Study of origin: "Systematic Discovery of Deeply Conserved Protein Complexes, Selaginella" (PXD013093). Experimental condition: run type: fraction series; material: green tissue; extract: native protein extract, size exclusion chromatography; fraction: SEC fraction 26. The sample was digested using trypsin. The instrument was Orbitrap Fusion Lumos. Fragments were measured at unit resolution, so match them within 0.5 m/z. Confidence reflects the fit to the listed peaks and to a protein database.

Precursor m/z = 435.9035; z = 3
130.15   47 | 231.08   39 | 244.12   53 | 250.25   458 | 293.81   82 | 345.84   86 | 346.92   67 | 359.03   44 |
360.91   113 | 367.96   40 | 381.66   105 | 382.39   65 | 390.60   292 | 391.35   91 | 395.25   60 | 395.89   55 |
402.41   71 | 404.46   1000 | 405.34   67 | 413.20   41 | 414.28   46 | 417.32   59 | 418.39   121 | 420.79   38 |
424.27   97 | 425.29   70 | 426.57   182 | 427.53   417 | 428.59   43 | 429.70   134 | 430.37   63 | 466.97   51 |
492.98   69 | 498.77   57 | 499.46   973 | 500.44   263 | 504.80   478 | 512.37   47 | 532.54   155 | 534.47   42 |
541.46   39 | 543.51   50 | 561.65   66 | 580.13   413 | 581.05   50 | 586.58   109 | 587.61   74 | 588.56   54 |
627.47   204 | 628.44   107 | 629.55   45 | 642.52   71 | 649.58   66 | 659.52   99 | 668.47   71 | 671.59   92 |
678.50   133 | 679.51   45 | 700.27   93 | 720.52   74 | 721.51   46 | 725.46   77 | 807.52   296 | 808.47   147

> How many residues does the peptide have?
A total of 12 residues.

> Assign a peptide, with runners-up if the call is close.
ALHPDWSPAAIK
Confidence: high
Close rivals: none found

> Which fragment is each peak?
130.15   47 [?] | 231.08   39 [?] | 244.12   53 [?] | 250.25   458 [y5^2] | 293.81   82 [y6^2] | 345.84   86 [?] | 346.92   67 [?] | 359.03   44 [?] |
360.91   113 [b6^2] | 367.96   40 [?] | 381.66   105 [?] | 382.39   65 [?] | 390.60   292 [?] | 391.35   91 [a4] | 395.25   60 [?] | 395.89   55 [?] |
402.41   71 [y4] | 404.46   1000 [b7^2] | 405.34   67 [?] | 413.20   41 [?] | 414.28   46 [?] | 417.32   59 [?] | 418.39   121 [?] | 420.79   38 [?] |
424.27   97 [?] | 425.29   70 [?] | 426.57   182 [?] | 427.53   417 [?] | 428.59   43 [?] | 429.70   134 [?] | 430.37   63 [?] | 466.97   51 [?] |
492.98   69 [y9^2] | 498.77   57 [?] | 499.46   973 [y5] | 500.44   263 [y5 iso1] | 504.80   478 [?] | 512.37   47 [?] | 532.54   155 [?] | 534.47   42 [b5] |
541.46   39 [?] | 543.51   50 [?] | 561.65   66 [?] | 580.13   413 [b11^2] | 581.05   50 [?] | 586.58   109 [y6] | 587.61   74 [?] | 588.56   54 [?] |
627.47   204 [?] | 628.44   107 [?] | 629.55   45 [?] | 642.52   71 [?] | 649.58   66 [?] | 659.52   99 [?] | 668.47   71 [?] | 671.59   92 [?] |
678.50   133 [?] | 679.51   45 [?] | 700.27   93 [?] | 720.52   74 [b6] | 721.51   46 [?] | 725.46   77 [?] | 807.52   296 [b7] | 808.47   147 [b7 iso1]